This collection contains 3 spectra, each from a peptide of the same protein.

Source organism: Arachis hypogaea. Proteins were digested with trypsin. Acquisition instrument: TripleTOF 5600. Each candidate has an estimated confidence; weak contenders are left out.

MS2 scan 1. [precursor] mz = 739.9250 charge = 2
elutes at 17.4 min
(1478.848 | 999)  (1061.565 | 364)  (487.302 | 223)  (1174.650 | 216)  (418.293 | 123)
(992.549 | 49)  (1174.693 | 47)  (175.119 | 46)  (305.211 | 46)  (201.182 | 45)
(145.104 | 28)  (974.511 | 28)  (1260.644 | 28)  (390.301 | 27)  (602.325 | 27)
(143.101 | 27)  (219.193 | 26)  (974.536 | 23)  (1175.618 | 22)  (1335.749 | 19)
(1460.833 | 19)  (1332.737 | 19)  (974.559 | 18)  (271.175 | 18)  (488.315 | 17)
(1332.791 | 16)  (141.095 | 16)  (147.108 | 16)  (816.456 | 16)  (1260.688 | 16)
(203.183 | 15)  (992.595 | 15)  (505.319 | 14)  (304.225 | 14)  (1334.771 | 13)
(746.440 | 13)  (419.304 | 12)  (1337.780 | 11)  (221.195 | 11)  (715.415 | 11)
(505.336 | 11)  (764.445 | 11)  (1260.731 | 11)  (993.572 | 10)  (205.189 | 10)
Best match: [iTRAQ8plex]-ISGTTIDAQLR [0.99]
Peak assignments:
175.119,y1+
271.175,y2-NH3+
305.211,whole tag
390.301,a1+
418.293,b1+
487.302,y4+
505.336,b2+
602.325,y5+
715.415,y6+
746.440,b5-H2O+
764.445,b5+
816.456,y7+
974.536,y9+
992.549,b7+
1061.565,y10+
1478.848,prec+

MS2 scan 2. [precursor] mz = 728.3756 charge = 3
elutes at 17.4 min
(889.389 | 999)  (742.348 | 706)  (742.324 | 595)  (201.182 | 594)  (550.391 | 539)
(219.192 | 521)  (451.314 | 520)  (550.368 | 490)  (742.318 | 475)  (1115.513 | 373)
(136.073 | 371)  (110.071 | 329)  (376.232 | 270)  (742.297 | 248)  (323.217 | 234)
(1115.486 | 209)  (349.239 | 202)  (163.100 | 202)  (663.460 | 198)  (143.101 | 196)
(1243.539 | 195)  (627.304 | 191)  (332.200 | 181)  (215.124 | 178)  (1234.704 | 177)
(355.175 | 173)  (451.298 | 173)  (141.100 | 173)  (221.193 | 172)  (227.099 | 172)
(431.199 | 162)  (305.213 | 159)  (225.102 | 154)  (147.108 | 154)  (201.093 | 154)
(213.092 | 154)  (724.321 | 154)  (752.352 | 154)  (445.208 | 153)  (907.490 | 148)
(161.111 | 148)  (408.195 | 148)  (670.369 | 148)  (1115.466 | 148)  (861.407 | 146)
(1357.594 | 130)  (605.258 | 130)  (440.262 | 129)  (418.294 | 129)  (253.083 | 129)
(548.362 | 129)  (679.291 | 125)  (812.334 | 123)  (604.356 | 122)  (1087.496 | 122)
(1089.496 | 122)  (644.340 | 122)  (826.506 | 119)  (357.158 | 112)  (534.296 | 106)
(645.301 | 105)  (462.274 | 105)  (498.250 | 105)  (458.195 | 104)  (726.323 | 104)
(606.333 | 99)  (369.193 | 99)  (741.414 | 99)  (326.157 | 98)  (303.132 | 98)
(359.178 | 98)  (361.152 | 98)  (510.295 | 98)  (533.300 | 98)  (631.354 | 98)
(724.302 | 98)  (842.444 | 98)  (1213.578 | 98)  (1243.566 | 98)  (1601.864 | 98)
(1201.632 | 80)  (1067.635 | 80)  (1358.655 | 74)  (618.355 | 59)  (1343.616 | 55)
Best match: HFRGEDFPEQNYIVK[iTRAQ8plex] [0.99]
Peak assignments:
110.071,immonium H
136.073,immonium Y
305.213,whole tag
445.208,b7++
451.314,y1+
458.195,int. RGED
462.274,y5-NH3++
498.250,b4+
550.391,y2+
627.304,b5+
663.460,y3+
679.291,b11++
724.321,b6-H2O+
742.324,b6+
889.389,b7+
1087.496,a9+
1115.486,b9+
1243.539,b10+
1357.594,b11+

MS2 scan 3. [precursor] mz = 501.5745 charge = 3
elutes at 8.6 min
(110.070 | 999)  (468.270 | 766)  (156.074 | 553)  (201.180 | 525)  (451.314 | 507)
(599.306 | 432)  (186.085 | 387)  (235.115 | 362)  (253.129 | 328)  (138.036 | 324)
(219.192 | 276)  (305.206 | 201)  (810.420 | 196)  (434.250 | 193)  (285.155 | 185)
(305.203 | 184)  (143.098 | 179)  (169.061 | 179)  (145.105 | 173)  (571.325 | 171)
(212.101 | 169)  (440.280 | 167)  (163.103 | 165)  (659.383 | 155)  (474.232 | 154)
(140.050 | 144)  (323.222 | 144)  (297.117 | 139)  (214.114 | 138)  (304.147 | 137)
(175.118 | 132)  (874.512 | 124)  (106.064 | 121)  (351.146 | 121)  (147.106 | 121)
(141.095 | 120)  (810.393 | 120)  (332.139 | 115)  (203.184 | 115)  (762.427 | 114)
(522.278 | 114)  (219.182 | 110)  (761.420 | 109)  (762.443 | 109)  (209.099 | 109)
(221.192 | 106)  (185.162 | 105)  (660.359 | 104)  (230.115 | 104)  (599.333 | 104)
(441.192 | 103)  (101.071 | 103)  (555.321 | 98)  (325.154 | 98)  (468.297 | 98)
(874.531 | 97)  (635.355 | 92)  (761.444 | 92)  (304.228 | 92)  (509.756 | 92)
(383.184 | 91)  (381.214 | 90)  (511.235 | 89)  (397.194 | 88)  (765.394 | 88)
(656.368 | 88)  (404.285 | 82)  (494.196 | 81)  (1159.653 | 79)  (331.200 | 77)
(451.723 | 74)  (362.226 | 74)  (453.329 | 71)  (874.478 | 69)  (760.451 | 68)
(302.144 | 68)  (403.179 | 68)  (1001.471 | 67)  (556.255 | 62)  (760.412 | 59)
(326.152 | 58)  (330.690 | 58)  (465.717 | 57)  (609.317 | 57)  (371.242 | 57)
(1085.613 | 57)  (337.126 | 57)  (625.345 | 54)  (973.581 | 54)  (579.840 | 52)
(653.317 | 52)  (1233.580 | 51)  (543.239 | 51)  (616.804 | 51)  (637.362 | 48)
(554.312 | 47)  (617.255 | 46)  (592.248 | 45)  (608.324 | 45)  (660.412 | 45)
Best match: [iTRAQ8plex]-YMPNHAMTPH [0.99]
Peak assignments:
110.070,immonium H
156.074,y1+
235.115,y2-H2O+
253.129,y2+
440.280,a1+
465.717,b5-NH3++
468.270,b1+
474.232,b5++
509.756,b6++
556.255,y5+
571.325,a2+
599.306,b2+
616.804,b8-H2O++
810.420,b4+
1001.471,b6-NH3+
1233.580,b8-NH3+

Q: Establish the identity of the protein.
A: Formate dehydrogenase, mitochondrial (Ahy_A05g022553, A0A444Z225).

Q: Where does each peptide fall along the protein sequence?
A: YMPNHAMTPH (328-337), ISGTTIDAQLR (338-348), HFRGEDFPEQNYIVK (360-374).

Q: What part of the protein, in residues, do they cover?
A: The coverage comes to 36 of 383 residues, or 9%.